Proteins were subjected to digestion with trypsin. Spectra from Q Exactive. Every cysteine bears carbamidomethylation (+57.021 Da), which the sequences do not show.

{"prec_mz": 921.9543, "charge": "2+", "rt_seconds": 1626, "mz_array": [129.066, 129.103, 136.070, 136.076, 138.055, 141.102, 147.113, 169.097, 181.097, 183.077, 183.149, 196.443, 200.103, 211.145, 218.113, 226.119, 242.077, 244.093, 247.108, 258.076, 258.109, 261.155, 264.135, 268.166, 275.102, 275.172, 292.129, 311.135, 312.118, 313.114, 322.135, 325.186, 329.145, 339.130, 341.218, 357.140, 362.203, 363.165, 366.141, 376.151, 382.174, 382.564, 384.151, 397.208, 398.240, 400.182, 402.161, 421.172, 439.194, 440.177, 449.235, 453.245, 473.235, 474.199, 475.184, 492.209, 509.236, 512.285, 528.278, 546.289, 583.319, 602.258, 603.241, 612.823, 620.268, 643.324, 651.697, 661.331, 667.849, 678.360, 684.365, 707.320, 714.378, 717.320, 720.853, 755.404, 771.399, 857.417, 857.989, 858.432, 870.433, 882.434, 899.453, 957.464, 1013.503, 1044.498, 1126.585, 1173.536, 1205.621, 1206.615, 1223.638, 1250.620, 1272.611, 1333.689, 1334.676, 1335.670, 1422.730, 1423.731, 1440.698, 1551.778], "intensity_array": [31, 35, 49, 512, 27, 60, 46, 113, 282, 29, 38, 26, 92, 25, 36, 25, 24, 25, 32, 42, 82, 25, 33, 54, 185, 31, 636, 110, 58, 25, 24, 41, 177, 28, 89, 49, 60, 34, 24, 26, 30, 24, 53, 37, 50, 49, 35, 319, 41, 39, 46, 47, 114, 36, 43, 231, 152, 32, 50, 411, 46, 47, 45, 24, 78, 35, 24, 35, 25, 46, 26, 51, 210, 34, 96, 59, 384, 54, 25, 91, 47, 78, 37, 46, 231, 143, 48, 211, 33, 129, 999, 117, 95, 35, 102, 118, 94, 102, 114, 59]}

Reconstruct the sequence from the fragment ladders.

The uncharged mass of the precursor at m/z 921.9543 (2+) is 1841.894 Da.

y series, read from the C-terminus, beginning at water plus a proton (19.018):
y1 147.113: +128.095 = K
y2 275.172: +128.059 = Q
y3 362.203: +87.031 = S
y4 449.235: +87.032 = S
y5 546.289: +97.054 = P
y7 714.378: +168.089 = tentatively A + P, order unknown
y8 771.399: +57.021 = G
y9 899.453: +128.054 = Q
y10 1013.503: +114.050 = N
y11 1126.585: +113.082 = L/I
y12 1223.638: +97.053 = P
y14 1422.730: +199.092 = tentatively A + Q, order unknown
y15 1551.778: +129.048 = E
The whole peptide (MH+) lies 291.12 above the last y ion, matching tentatively Q + Y, order unknown

b series, N-terminal end first, starting from the mass of a proton (1.007):
b2 292.129: +291.122 = tentatively Q + Y, order unknown
b3 421.172: +129.043 = E
b4 492.209: +71.037 = A
b5 620.268: +128.059 = Q
b6 717.320: +97.052 = P

Partial sequence: (291.122 Da)EAQPLNQG(168.089 Da)PSSQK. L is written for L/I.

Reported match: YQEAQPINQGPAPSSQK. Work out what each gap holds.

291.122 Da is YQ, whose residues add up to 291.122.
168.089 Da is PA, whose residues add up to 168.090.
Calculated mass 1841.891 Da; observed 1841.894 Da.

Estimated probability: 0.99
Peak assignments:
129.10  y1-H2O
136.08  immonium Y
141.10  int. PA-CO
147.11  y1
169.10  int. PA
183.15  int. PI-CO
200.10  int. AQ
211.15  int. PI
226.12  int. QP
258.11  int. QE
264.14  a2
275.10  b2-NH3
275.17  y2
292.13  b2
311.14  int. QEA-H2O
325.19  int. PIN
329.15  int. QEA
362.20  y3
400.18  int. PSSQ
421.17  b3
449.24  y4
453.25  int. QPIN
474.20  b4-H2O
475.18  b4-NH3
492.21  b4
528.28  y5-H2O
546.29  y5
602.26  b5-H2O
603.24  b5-NH3
620.27  b5
714.38  y7
717.32  b6
771.40  y8
882.43  y9-NH3
899.45  y9
1013.50  y10
1126.59  y11
1205.62  y12-H2O
1206.62  y12-NH3
1223.64  y12
1333.69  y13-H2O
1334.68  y13-NH3
1335.67  y13-NH3 M+1
1422.73  y14
1423.73  y14 M+1
1551.78  y15